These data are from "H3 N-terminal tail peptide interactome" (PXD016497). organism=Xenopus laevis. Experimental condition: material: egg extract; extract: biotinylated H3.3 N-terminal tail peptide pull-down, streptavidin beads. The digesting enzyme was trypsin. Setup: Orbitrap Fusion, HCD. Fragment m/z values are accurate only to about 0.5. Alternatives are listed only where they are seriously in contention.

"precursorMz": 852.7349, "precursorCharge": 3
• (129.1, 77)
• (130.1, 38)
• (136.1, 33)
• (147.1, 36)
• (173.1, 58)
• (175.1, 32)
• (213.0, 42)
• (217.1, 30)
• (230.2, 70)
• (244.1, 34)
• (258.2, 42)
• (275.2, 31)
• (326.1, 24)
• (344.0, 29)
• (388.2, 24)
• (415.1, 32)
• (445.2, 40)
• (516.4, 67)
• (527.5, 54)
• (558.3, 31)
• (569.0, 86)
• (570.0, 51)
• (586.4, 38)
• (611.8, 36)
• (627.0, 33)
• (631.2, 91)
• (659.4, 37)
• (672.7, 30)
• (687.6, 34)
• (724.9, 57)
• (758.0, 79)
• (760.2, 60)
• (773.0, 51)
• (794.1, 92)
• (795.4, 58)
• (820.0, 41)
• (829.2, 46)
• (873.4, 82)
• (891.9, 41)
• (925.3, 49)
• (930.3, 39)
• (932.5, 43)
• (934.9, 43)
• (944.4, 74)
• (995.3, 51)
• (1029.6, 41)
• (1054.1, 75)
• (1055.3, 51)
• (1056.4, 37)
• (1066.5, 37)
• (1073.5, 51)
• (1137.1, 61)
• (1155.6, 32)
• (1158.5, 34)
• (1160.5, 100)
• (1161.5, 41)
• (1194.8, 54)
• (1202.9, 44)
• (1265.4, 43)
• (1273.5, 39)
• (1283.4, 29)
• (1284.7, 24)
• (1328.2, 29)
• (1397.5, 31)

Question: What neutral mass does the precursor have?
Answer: 2555.183 Da, calculated as (m/z − 1.00728) × 3.

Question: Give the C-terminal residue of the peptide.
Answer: The residue is lysine (K).

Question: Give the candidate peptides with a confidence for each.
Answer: VQDHNAEMETQLSEALEDAGIQK
Assignment confidence: almost certain, 99%

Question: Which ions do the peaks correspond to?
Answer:
147.1: y1 +K
388.2: y3 +IQ
445.2: y4 +G
631.2: y6 +DA
760.2: y7 +E
873.4: y8 +L
944.4: y9 +A
1073.5: y10 +E
1160.5: y11 +S
1273.5: y12 +L
794.1: b7
925.3: b8 +M
1283.4: b11 +ETQ
326.1: b3-NH3
1161.5: y11 isotope

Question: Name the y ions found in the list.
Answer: y1, y3, y4, y6, y7, y8, y9, y10, y11 and y12.

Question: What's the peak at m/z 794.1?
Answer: mz=794.1; ion=b7; description=the first 7 residues (VQDHNAE), charge 1+

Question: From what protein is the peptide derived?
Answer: Mitotic spindle assembly checkpoint protein MAD1 (mad1l1.L, A0A8J1LRU7), residues 446 to 468; number of other genes with the same peptide: 1.